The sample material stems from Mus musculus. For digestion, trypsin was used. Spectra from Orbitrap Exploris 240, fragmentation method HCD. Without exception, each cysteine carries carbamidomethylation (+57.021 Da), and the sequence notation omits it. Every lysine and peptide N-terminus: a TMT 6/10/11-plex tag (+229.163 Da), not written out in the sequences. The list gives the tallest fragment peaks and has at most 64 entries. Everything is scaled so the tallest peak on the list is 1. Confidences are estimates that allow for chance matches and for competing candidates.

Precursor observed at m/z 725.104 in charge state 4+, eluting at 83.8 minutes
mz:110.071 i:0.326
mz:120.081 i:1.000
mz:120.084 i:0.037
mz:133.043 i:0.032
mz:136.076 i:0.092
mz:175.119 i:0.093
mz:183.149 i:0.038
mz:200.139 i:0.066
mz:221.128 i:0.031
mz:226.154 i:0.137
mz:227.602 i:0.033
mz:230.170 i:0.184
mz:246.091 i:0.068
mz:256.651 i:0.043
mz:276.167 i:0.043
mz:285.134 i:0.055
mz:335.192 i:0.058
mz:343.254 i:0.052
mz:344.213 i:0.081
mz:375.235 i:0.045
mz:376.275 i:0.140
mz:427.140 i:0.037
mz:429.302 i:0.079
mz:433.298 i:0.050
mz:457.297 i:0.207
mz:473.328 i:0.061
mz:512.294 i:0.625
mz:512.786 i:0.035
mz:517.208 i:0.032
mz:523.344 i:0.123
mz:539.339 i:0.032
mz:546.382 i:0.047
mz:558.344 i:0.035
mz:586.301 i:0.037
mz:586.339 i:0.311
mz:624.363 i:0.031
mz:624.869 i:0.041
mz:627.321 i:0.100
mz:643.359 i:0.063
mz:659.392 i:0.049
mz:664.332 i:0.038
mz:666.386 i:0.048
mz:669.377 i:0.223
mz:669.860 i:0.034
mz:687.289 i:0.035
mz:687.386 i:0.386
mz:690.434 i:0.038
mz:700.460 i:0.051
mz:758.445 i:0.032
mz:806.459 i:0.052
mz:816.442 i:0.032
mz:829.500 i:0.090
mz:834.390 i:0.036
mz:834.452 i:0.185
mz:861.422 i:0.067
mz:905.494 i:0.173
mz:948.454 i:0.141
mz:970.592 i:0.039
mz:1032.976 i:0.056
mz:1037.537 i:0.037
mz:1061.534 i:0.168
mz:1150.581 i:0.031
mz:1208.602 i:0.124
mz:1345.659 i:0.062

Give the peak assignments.
110.071 [imm(H)], 120.081 [imm(F)], 133.043 [imm(C(cam))], 175.119 [y1], 230.170 [intact tag], 246.091 [internal-MN], 256.651 [y4²⁺], 276.167 [y2], 285.134 [internal-HF], 344.213 [b1], 375.235 [y3], 427.140 [internal-CEH], 429.302 [a2], 457.297 [b2], 512.294 [y4], 517.208 [internal-NICE], 558.344 [a3], 586.339 [b3], 627.321 [y5], 659.392 [a4], 664.332 [y11-H2O²⁺], 669.377 [b4-H2O], 687.386 [b4], 806.459 [a5], 816.442 [b5-H2O], 834.452 [b5], 861.422 [y7], 905.494 [b6], 948.454 [y8], 1061.534 [y9], 1150.581 [b8], 1208.602 [y10], 1345.659 [y11]

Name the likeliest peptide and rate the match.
{"NIETFAMNICEHFLSSFN[+0.9840]HVTR": 0.99}

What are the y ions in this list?
y1, y2, y3, y4, y5, y7, y8, y9, y10 and y11.

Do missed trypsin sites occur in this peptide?
No site was missed.